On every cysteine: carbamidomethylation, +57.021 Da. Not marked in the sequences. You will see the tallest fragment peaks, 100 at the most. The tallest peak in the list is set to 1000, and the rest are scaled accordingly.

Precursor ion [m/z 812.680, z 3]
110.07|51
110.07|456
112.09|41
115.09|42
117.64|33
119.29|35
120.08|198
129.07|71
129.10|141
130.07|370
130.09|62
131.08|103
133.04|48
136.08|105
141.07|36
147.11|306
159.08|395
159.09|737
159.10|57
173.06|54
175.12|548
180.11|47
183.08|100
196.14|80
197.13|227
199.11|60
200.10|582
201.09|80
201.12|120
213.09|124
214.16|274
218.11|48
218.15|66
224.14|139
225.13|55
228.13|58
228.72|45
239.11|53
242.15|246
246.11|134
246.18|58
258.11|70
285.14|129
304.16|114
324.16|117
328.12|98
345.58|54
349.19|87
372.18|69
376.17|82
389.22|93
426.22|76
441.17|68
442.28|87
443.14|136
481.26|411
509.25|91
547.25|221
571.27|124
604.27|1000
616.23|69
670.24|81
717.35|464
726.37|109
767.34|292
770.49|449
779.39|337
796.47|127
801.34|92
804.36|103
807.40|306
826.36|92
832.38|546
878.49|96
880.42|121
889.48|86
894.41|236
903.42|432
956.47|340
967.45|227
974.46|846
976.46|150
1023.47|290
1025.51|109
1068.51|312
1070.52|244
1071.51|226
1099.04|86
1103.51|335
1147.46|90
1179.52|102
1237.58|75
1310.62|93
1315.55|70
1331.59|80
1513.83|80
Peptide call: SASPDDDLGSSNWEAADLGNEER selected as M+1
Probability correct: 0.80
Also possible: SASPDDDLGSSN(deam)WEAADLGNEER (prob. 0.10)
The 1 Da shift has two readings: isotope or deamidation.
Fragment matches under the best match:
112.09,imm R-NH3
131.08,a2
159.08,b2
159.09,imm W
175.12,y1
218.11,a3
246.11,b3
258.11,int AAD
304.16,y2
328.12,int PDD
443.14,int PDDD
547.25,y4
604.27,y5
670.24,b7-H2O
717.35,y6
801.34,b8
832.38,y7
903.42,y8
974.46,y9
1103.51,y10

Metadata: The sample was sourced from Homo sapiens. Enzymatic digestion was performed using trypsin. Tandem mass spectra were obtained by HCD.